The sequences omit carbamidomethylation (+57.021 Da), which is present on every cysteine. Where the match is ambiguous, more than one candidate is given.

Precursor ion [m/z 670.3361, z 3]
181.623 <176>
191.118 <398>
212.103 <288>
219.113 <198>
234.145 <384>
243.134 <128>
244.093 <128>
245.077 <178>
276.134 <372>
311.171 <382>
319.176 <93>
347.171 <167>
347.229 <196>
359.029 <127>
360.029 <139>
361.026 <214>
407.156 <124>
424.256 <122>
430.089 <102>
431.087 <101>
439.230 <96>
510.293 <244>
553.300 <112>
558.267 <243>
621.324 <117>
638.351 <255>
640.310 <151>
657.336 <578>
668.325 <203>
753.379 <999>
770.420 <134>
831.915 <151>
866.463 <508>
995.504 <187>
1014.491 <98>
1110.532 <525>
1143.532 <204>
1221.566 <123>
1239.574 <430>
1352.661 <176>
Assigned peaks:
234.145 y2 +SK
347.229 y3 +L
510.293 y4 +Y
638.351 y5 +Q
753.379 y6 +D
866.463 y7 +I
995.504 y8 +E
1110.532 y9 +D
1239.574 y10 +E
1352.661 y11 +L
831.915 y14^2+ +PNV
219.113 b2 +AF
276.134 b3 +G
347.171 b4 +A
558.267 b6 +PN
657.336 b7 +V
770.420 b8 +L
1014.491 b10 +ED
1143.532 b11 +E
621.324 y5-NH3
1221.566 y10-H2O
668.325 y11-NH3^2+
640.310 b7-NH3
191.118 a2
319.176 a4
212.103 PN internal
243.134 LE internal
244.093 DQ internal
245.077 ED internal
311.171 PNV internal
407.156 DQY internal
424.256 PNVL internal
553.300 PNVLE internal
Suggested sequence: AFGAPNVLEDEIDQYLSK [99%]
Mods: none
Molecular formula: C90H137N21O31
Backbone bonds with an ion: 14 of 17
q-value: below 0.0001
Observed mass: 2007.986 Da

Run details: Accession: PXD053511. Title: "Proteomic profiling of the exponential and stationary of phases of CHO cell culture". Sample organism: Cricetulus griseus. Conditions of this sample: strain: CHO-K1GS (non-antibody producing); material: cell pellet; medium: CD FortiCHO with 4 mM L-glutamine; treatment: cycloheximide before harvest; dose: 100 µg/ml for 5 min; time: 96 h (exponential phase). The proteins were cleaved with trypsin. MS/MS on Orbitrap Eclipse, fragmentation by HCD.